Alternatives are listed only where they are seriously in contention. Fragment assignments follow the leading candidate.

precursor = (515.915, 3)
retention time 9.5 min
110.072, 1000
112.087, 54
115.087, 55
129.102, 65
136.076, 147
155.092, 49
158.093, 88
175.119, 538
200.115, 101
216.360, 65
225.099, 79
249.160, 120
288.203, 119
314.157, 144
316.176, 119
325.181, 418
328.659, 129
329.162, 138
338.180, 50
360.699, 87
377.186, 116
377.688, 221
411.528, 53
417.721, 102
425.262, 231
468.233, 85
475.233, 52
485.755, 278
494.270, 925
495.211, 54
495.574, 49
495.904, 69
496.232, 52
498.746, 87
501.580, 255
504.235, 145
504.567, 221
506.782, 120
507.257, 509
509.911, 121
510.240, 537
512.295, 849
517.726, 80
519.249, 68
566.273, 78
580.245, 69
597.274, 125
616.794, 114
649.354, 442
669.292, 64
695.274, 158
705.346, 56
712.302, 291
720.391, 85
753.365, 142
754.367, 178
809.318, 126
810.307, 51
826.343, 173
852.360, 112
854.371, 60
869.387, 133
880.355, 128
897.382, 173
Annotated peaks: Imm-H = 110.072 | y4+ = 512.295 | y1+ = 175.119 | parent-NH3+++ = 510.240 | y5+ = 649.354 | y5++ = 325.181 | b6+ = 712.302 | y3+ = 425.262 | b8+ = 897.382 | b7+ = 826.343 | b6-NH3+ = 695.274 | b2+ = 314.157 | a8+ = 869.387 | b8-NH3+ = 880.355 | b7-NH3+ = 809.318 | b5+ = 597.274 | parent-H2O+++ = 509.911 | y2+ = 288.203 | y5-H2O++ = 316.176 | y11++ = 616.794 | y7++ = 417.721 | b1+ = 200.115 | y1-NH3+ = 158.093 | y6++ = 360.699 | b4+ = 468.233 | y6+ = 720.391 | b9++ = 517.726 | internal HS = 225.099 | b5-NH3+ = 580.245 | Imm-R-NH3 = 112.087 | y11+++ = 411.528 | y8++ = 475.233 | internal SHL = 338.180
Possible sequences: {"[Carbamyl]-RNPGEDNAHSHLR": "likely"}

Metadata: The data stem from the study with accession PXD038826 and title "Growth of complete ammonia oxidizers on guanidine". The material is from Candidatus Nitrospira inopinata. Proteomics of the comammox bacterium Nitrospira inopinata grown on guanidine or ammonium as sole substrate. The design compares protein expression between the two substrate treatments, with replicate cultures. Protein cleavage by trypsin. Precursors were fragmented using HCD; instrument: Q Exactive HF.